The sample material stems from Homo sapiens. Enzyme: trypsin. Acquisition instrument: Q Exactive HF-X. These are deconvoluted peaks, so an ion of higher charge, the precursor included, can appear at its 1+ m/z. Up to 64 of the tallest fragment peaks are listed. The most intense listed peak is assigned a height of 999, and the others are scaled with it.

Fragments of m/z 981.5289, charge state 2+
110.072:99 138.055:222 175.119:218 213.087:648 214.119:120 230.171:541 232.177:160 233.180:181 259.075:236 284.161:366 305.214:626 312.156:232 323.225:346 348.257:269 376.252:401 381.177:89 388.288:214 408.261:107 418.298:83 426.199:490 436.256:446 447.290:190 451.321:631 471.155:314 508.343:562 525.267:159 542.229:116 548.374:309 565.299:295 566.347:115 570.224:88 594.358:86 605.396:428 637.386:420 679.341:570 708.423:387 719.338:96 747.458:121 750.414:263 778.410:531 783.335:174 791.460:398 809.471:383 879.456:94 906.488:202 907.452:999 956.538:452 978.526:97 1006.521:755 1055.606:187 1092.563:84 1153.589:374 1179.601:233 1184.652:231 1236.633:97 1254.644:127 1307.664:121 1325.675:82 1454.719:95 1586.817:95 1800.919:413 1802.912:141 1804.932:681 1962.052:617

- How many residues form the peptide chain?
  12 residues in total.

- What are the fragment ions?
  [(451.321, "y1"), (508.343, "y2"), (637.386, "y3"), (708.423, "y4"), (809.471, "y5"), (956.538, "y6"), (1055.606, "y7"), (1184.652, "y8"), (436.256, "b1"), (565.299, "b2"), (679.341, "b3"), (778.410, "b4"), (907.452, "b5"), (1006.521, "b6"), (1153.589, "b7"), (1254.644, "b8"), (1325.675, "b9"), (1454.719, "b10"), (791.460, "y5-H2O"), (1236.633, "b8-H2O"), (1307.664, "b9-H2O"), (408.261, "a1"), (750.414, "a4"), (879.456, "a5"), (978.526, "a6"), (1962.052, "precursor"), (214.119, "internal NV"), (305.214, "tag ion")]

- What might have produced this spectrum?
  [+304.2071]-MENVEVFTAEGK[+304.2071]
Confidence: very high, 99%